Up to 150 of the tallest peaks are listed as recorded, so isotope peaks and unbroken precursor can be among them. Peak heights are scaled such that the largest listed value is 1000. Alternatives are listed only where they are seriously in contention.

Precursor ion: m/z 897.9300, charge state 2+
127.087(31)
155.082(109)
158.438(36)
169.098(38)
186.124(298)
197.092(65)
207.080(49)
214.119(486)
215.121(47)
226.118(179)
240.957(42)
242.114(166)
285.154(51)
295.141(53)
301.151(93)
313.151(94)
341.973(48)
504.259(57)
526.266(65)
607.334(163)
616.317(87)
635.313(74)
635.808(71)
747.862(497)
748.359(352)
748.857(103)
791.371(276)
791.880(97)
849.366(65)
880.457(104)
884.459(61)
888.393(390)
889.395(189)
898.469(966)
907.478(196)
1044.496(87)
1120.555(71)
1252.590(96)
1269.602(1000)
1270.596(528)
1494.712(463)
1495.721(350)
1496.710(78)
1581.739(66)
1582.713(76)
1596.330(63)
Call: NVSPGAPQRPPSTGNAGGM
Reliability: 90%
Could also be: none
Modified residues: none | Mass error: -1.4 ppm | Bond coverage: 6 of 18 | Protein match: Myocyte-specific enhancer factor 2A (MEF2A, Q02078) | Precursor neutral mass: 1793.845 Da
Ion assignments: 207.08 [y2]; 888.39 [y10]; 1044.50 [y11]; 1269.60 [y13]; 635.31 [y13²⁺]; 1494.71 [y16]; 747.86 [y16²⁺]; 1581.74 [y17]; 791.37 [y17²⁺]; 214.12 [b2]; 301.15 [b3]; 526.27 [b6]; 907.48 [b9]; 1252.59 [y13-NH3]; 197.09 [b2-NH3]; 186.12 [a2]; 127.09 [int. PG-CO]; 155.08 [int. PG]; 169.10 [int. AP]; 226.12 [int. PQ]; 242.11 [int. SPG]; 313.15 [int. SPGA]; 607.33 [int. PGAPQR]; 215.12 [b2 13C]; 748.36 [y16²⁺ 13C]; 748.86 [y16²⁺ 13C2]; 791.88 [y17²⁺ 13C]; 889.40 [y10 13C]; 1270.60 [y13 13C]; 1495.72 [y16 13C]

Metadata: Species sampled: Homo sapiens. The spectra were recorded with HCD fragmentation.